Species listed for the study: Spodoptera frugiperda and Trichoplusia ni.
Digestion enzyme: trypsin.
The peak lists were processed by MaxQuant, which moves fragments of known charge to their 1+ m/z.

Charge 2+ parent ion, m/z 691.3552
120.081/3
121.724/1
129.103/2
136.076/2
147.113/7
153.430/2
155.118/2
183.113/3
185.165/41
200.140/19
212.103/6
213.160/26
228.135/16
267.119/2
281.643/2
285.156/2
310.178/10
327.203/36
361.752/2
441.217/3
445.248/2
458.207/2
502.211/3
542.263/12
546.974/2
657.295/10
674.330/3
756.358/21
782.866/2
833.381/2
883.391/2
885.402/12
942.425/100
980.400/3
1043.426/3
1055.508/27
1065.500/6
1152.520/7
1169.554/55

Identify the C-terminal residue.
It is lysine (K).

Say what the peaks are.
y1 +K 147.113; y2 +Y 310.178; y3 +M 441.217; y4 +T 542.263; y5 +D 657.295; y6 +V 756.358; y7 +E 885.402; y8 +G 942.425; y9 +L 1055.508; y10 +N 1169.554; b2 +VL 213.160; b3 +N 327.203; y1-H2O 129.103; y10-NH3 1152.520; a2 185.165; internal-LN-CO 200.140; internal-LN 228.135; internal-NLG 285.156; imm Y 136.076

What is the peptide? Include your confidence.
VLNLGEVDTMYK
Match probability: 0.99

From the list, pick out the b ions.
b2 and b3.